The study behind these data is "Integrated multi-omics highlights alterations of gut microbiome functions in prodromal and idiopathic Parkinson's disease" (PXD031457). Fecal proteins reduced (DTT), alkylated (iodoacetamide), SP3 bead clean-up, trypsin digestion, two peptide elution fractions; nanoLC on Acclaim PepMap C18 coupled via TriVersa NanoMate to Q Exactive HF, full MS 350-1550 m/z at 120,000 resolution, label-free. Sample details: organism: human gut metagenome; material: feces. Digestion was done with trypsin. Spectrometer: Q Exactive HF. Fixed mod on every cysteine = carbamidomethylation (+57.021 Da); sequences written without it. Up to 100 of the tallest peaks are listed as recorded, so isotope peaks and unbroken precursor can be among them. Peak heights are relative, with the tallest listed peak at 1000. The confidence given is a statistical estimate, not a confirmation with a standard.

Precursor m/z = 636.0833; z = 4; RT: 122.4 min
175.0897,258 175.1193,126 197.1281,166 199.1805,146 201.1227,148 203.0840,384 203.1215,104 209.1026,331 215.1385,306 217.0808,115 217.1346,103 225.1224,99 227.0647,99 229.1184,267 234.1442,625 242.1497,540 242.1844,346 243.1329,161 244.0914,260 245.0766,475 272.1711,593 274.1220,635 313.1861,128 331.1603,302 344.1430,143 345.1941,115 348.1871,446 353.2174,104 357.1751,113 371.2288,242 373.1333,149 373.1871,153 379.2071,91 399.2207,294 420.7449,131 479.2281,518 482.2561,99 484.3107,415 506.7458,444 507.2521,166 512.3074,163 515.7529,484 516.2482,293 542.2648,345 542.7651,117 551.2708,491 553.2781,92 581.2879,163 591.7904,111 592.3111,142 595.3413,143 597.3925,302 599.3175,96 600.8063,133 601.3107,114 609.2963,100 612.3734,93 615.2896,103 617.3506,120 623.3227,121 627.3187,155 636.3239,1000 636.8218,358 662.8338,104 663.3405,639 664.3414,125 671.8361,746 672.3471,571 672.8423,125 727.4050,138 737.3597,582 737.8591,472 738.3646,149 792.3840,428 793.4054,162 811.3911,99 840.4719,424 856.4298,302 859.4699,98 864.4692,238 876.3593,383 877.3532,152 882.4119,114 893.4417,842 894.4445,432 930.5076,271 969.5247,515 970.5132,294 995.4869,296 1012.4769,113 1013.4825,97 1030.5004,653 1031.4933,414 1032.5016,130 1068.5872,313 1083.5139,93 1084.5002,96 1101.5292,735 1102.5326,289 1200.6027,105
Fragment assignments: 175.0897 int(MA-CO), 201.1227 int(EV-CO), 203.0840 int(MA), 209.1026 int(AH), 215.1385 int(EL-CO), 217.0808 int(DE-CO), 225.1224 int(EL-H2O), 227.0647 int(DE-H2O), 229.1184 int(EV), 234.1442 y2, 242.1497 int(LQ), 242.1844 b2, 243.1329 int(EL), 244.0914 int(QD), 245.0766 int(DE), 274.1220 int(MAA), 313.1861 int(AAVA), 331.1603 y3-NH3, 344.1430 int(DEV), 348.1871 y3, 353.2174 b3-H2O, 357.1751 int(LQD), 371.2288 b3, 373.1333 int(QDE), 373.1871 int(VMAA), 379.2071 int(AVAH), 420.7449 b7++, 479.2281 y4, 484.3107 b4, 506.7458 y9-H2O++, 507.2521 y9-H2O++ iso1, 515.7529 y9++, 542.2648 y10-H2O++, 542.7651 y10-H2O++ iso1, 551.2708 y10++, 591.7904 y11-H2O++, 592.3111 y5, 597.3925 b5, 600.8063 y11++, 601.3107 y11++ iso1, 627.3187 b11-NH3++, 662.8338 b12-NH3++, 663.3405 y6, 664.3414 y6 iso1, 671.8361 y13++, 737.3597 y14++, 737.8591 y14++ iso1, 738.3646 y14++ iso2, 792.3840 y7, 840.4719 b7, 893.4417 y8, 894.4445 y8 iso1, 969.5247 b8, 1012.4769 y9-H2O, 1013.4825 y9-H2O iso1, 1030.5004 y9, 1068.5872 b9, 1083.5139 y10-H2O, 1084.5002 y10-NH3, 1101.5292 y10, 1102.5326 y10 iso1, 1200.6027 y11
Potential peptides:
- IKELLQDEVMAAVAHTEALMNSK (confidence 0.99)
Modifications: none | Molecular formula: C109H185N29O36S2 | Error: +2.5 ppm | Bonds covered: 18 of 22 | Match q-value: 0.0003 | Order not fixed by the main ion series: I1-K2, Q6-D7, S22-K23